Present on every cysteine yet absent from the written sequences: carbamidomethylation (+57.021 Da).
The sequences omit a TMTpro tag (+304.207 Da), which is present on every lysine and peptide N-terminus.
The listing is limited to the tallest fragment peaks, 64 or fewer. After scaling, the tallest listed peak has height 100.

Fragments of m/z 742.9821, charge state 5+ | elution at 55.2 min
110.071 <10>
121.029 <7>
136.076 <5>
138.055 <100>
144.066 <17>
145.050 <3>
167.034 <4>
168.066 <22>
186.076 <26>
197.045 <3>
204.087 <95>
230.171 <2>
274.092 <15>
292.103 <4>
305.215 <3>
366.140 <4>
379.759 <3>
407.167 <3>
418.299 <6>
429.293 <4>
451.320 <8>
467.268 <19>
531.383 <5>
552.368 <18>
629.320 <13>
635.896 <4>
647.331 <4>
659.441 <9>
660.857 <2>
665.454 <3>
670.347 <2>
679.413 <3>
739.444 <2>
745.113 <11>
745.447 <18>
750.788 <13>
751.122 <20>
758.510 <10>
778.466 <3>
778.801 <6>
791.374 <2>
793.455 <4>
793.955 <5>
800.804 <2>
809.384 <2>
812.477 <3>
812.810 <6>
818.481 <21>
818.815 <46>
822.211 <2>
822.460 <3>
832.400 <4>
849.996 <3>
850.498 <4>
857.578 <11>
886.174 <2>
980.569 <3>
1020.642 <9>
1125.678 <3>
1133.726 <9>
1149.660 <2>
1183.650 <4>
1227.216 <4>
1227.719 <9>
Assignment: LLQVVYLHSNNITK with an N-glycan of about 1461 Da, composition not settled
How sure: 0.90
Neutral mass: 3709.874 Da
Ions assigned:
H immonium 110.071
Y immonium 136.076
oxonium HexNAc fragment 138.055
oxonium HexNAc fragment 144.066
oxonium HexNAc-2H2O 168.066
oxonium HexNAc-H2O 186.076
oxonium HexNAc 204.087
tag ion 305.215
oxonium HexHexNAc 366.140
b(1) 418.299
y(1) 451.320
b(2) 531.383
y(2) 552.368
b(8)^2 635.896
b(3) 659.441
y(3) 665.454
b(9)^2 679.413
Y0^3 750.788
Y0^3+i 751.122
b(4) 758.510
b(11)^2 793.455
b(11)^2+i 793.955
Y1^3 818.481
Y1^3+i 818.815
b(12)^2 849.996
b(12)^2+i 850.498
b(5) 857.578
Y2^3 886.174
y(6) 980.569
b(6) 1020.642
Y0^2 1125.678
b(7) 1133.726
Y1^2 1227.216
Y1^2+i 1227.719

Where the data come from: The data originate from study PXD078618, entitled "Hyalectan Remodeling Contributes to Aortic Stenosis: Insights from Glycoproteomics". The sample was sourced from Homo sapiens. Glycoproteomic profiling of human aortic valve leaflets to study extracellular matrix and proteoglycan (hyalectan) remodeling in calcific aortic valve disease. Control valves from transplant donors were compared with noncalcified and calcified regions of diseased valves, multiplexed by TMTpro labelling with a pooled reference channel. Experimental condition: material: aortic valve leaflet; extract: guanidine HCl extract, glycopeptide enriched (HILIC-Z); multiplexed groups: control valve, noncalcified and calcified regions of diseased valve, pooled reference. Proteins were subjected to digestion with trypsin. Fragmentation was carried out by HCD, with Orbitrap Ascend as the instrument.